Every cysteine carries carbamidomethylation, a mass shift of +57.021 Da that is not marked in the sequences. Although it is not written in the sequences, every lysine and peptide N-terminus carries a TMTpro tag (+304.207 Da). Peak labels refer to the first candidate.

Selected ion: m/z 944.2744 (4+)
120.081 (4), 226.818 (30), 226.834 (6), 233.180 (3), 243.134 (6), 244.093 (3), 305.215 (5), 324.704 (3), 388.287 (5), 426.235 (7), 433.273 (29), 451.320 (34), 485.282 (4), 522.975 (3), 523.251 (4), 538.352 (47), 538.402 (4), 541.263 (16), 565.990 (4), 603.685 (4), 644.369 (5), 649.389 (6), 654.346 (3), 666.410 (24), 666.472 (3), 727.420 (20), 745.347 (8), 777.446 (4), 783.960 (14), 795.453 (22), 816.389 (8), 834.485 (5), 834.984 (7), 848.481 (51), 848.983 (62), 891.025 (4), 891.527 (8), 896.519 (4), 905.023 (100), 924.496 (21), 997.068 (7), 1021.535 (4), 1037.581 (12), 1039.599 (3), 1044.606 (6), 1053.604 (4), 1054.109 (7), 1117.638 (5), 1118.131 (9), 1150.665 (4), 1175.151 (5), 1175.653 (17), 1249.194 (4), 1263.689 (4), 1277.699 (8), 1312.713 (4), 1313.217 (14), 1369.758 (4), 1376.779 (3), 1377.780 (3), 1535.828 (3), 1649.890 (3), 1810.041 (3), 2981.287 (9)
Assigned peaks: y1 451.320, y2 538.352, y3 666.410, y4 795.453, y5 924.496, y6 1037.581, y7 1150.665, b1 433.273, b3 644.369, b6 1021.535, b7++ 727.420, b8++ 783.960, b9++ 848.481, b10++ 905.023, b12++ 997.068, b13++ 1053.604, b14++ 1117.638, b15++ 1175.151, b18++ 1312.713, y3-NH3 649.389, y3-H2O++ 324.704, y4-H2O 777.446, b13-H2O++ 1044.606, internal LE 243.134, internal QD 244.093, internal PSLQ 426.235, internal PSLQD 541.263, immonium F 120.081, intact tag 305.215, b9++ isotope 848.983, b13++ isotope 1054.109, b14++ isotope 1118.131
First choice: QPNFTEKLELPSLQDFGALLEEQSK, 99%
Monoisotopic mass: 3773.0709 Da; Share of listed intensity explained: 74%; Backbone bonds with an ion: 18 of 24; Observed mass: 3773.068 Da

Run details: Protease used: trypsin. Spectra from Orbitrap Fusion Lumos.